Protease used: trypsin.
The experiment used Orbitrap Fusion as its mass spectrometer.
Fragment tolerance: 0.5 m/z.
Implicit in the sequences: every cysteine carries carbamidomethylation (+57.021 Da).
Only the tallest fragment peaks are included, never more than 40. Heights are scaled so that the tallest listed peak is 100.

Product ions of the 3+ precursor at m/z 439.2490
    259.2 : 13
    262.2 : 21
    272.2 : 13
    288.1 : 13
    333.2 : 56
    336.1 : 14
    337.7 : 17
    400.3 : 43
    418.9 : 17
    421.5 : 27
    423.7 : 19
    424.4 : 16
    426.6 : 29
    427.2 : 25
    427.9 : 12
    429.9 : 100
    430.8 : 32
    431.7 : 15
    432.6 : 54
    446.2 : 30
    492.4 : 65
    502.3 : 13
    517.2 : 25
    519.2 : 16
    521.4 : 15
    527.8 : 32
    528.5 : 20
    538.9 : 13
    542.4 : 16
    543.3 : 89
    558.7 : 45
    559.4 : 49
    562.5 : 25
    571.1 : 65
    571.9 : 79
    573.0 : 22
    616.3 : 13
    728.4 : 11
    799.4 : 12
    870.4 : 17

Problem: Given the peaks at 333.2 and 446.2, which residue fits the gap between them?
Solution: Observed difference: 113.0. Matching residue: leucine or isoleucine (L/I). Residue mass: 113.1.

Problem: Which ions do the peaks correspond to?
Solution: y2 +SR at 262.2, y3 +A at 333.2, y4 +I at 446.2, y5 +A at 517.2, y5(2+) at 259.2, b6 at 728.4, b7 +A at 799.4, b7(2+) at 400.3, b8 +A at 870.4, b9(2+) +I at 492.4, b10(2+) +A at 527.8, b11(2+) +S at 571.1, b11-18(2+) at 562.5

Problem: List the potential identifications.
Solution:
* IREESLAAIASR, probability 99%

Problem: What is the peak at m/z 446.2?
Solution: What appears at m/z 446.2 is y4, namely the last 4 residues (IASR), charge 1+.

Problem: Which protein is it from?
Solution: Uncharacterized protein (KP509_37G053300, A0A8T2QA53), residues 397 to 408.